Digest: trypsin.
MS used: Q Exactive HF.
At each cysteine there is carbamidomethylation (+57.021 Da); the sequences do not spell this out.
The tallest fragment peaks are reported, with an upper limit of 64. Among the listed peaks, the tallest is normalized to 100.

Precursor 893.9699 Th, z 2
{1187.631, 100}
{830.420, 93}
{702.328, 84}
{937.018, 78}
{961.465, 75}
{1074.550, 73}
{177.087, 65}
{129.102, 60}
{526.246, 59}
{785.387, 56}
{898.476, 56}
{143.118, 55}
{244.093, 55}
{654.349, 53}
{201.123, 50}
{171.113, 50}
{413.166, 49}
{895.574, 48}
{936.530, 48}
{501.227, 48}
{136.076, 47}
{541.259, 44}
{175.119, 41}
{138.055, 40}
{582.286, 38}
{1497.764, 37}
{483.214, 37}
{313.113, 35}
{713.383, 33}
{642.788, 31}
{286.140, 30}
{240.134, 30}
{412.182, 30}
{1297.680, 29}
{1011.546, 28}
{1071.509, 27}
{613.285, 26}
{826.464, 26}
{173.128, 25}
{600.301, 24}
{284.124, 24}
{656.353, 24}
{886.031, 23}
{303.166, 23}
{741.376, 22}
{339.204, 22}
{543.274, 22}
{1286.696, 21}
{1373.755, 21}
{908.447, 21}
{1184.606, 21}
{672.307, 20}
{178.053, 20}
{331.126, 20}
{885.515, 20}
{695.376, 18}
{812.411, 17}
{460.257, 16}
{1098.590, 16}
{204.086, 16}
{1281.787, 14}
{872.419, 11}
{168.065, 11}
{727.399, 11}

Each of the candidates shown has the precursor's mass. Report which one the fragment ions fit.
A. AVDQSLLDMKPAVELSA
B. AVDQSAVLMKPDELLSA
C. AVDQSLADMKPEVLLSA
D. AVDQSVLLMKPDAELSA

Candidate D. Number of matched b and y ions: 8 for A, 7 for B, 7 for C and 16 for D.

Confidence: 99%
Interpreted peaks:
mz,ion
143.118,a2
171.113,b2
173.128,internal-LS-CO
177.087,y2
201.123,internal-LS
244.093,internal-DQ
284.124,internal-PDA
286.140,b3
313.113,internal-DQS-H2O
331.126,internal-DQS
413.166,internal-PDAE
483.214,b5-H2O
501.227,b5
526.246,internal-PDAEL
582.286,b6-H2O
600.301,b6
613.285,internal-PDAELS
695.376,b7-H2O
702.328,y7
713.383,b7
812.411,y8-H2O
826.464,b8
830.420,y8
961.465,y9
1074.550,y10
1187.631,y11
1286.696,y12
1297.680,b12
1373.755,y13
1497.764,b14